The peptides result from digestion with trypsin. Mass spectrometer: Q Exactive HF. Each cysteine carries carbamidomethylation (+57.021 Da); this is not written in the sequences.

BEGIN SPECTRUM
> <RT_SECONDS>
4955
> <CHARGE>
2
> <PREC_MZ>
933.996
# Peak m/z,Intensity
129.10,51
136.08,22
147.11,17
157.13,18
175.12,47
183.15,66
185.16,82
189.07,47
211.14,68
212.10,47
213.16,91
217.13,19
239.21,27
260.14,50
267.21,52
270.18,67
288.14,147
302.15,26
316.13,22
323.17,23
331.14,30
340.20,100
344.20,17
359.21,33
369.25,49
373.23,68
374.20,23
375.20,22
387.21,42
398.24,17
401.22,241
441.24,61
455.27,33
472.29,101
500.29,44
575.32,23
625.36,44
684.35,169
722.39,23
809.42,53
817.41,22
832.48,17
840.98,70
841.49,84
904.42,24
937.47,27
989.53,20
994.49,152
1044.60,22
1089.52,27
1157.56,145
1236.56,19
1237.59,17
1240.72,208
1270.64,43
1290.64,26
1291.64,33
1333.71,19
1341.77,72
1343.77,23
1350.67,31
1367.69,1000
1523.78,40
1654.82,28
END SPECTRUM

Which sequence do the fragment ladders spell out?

The neutral mass of the precursor (m/z 933.996, 2+) is 1865.977 Da.

Series: y; read from: C-terminus; start: water plus a proton (19.018):
y1 175.12: +156.10 = R
y3 375.20: +200.08 = a gap consistent with A + E
y5 575.32: +200.12 = a gap consistent with L/I + S, or T + V
y6 722.39: +147.07 = F
y7 809.42: +87.03 = S
y8 937.47: +128.05 = Q
y9 994.49: +57.02 = G
y10 1157.56: +163.07 = Y
y11 1270.64: +113.08 = L/I
y12 1367.69: +97.05 = P
y 1523.78: +156.09 = a gap consistent with R, or G + V
y 1654.82: +131.04 = M
From the end of the y ladder to the whole peptide (MH+): 212.16 = a gap consistent with L/I + V

b series, N-terminal end first, starting from the mass of a proton (1.007):
b2 213.16: +212.15 = a gap consistent with L/I + V
b3 344.20: +131.04 = M
b4 401.22: +57.02 = G
b5 500.29: +99.07 = V

Result: [212.15 Da]MGVPLYGQSF[200.12 Da][200.08 Da]R, incomplete where a mass is shown. Mass does not tell L from I, so L stands for either.

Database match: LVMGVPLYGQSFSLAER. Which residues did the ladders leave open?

212.15: LV, 212.152 by calculation
200.12: SL, 200.116 by calculation
200.08: AE, 200.080 by calculation
Its calculated mass is 1865.971 Da, and the precursor gives 1865.977.

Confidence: confident, 99%
Peak labels: [(136.08, "imm(Y)"), (175.12, "y1"), (183.15, "int PL-CO"), (185.16, "a2"), (189.07, "int MG"), (211.14, "int PL"), (213.16, "b2"), (288.14, "int VMG"), (344.20, "b3"), (373.23, "a4"), (374.20, "int PLY"), (375.20, "y3"), (387.21, "int VMGV"), (401.22, "b4"), (472.29, "a5"), (500.29, "b5"), (575.32, "y5"), (684.35, "y12²⁺"), (722.39, "y6"), (809.42, "y7"), (937.47, "y8"), (994.49, "y9"), (1157.56, "y10"), (1270.64, "y11"), (1350.67, "y12-NH3"), (1367.69, "y12"), (1523.78, "y14"), (1654.82, "y15")]